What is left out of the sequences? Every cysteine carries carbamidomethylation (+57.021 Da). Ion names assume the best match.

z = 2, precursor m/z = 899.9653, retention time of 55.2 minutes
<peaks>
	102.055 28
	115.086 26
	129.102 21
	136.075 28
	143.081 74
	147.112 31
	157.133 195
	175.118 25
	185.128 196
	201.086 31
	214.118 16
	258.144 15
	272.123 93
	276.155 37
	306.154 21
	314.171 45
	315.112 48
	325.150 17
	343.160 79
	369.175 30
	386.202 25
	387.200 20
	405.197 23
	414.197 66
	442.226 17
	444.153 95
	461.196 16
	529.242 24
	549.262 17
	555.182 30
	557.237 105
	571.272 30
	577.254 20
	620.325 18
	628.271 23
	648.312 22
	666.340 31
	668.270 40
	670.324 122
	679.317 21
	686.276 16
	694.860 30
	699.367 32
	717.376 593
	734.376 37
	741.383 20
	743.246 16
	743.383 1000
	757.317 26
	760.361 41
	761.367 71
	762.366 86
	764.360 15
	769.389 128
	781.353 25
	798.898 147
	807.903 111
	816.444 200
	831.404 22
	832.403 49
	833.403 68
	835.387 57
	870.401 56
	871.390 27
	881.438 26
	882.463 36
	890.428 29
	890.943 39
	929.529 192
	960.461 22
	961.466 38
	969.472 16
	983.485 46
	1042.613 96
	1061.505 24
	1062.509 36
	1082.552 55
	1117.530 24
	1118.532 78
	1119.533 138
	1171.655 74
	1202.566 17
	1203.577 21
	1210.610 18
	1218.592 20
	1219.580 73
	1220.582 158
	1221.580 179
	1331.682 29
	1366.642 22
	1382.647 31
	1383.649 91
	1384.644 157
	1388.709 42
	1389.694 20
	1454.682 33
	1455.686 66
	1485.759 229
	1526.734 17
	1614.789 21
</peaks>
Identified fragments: 147.112 [y1]; 276.155 [y2]; 405.197 [y3]; 620.325 [y5]; 717.376 [y6]; 816.444 [y7]; 929.529 [y8]; 1042.613 [y9]; 1171.655 [y10]; 1331.682 [y11]; 666.340 [y11 2+]; 1388.709 [y12]; 694.860 [y12 2+]; 1485.759 [y13]; 743.383 [y13 2+]; 1614.789 [y14]; 807.903 [y14 2+]; 185.128 [b2]; 314.171 [b3]; 628.271 [b6]; 757.317 [b7]; 870.401 [b8]; 983.485 [b9]; 1082.552 [b10]; 129.102 [y1-H2O]; 258.144 [y2-H2O]; 699.367 [y6-H2O]; 734.376 [y13-H2O 2+]; 798.898 [y14-H2O 2+]; 157.133 [a2]; 315.112 [internal-PGC]; 442.226 [internal-PSKE]; 444.153 [internal-EPGC]; 557.237 [internal-PGCEI]; 571.272 [internal-PSKEE]; 670.324 [internal-PGCEII]; 102.055 [E immonium]
Call: AIEPGCEIIVPSKEEK
Posterior probability: 99%
Alternatives: n/a
Formula: C78H131N19O27S; Matched intensity: 59%; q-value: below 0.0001; Stretches of unproven order: A1-I2, S12-K13

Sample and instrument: Digestion protease: trypsin. Peptides were fragmented with HCD and the spectra were recorded on Orbitrap Exploris 480.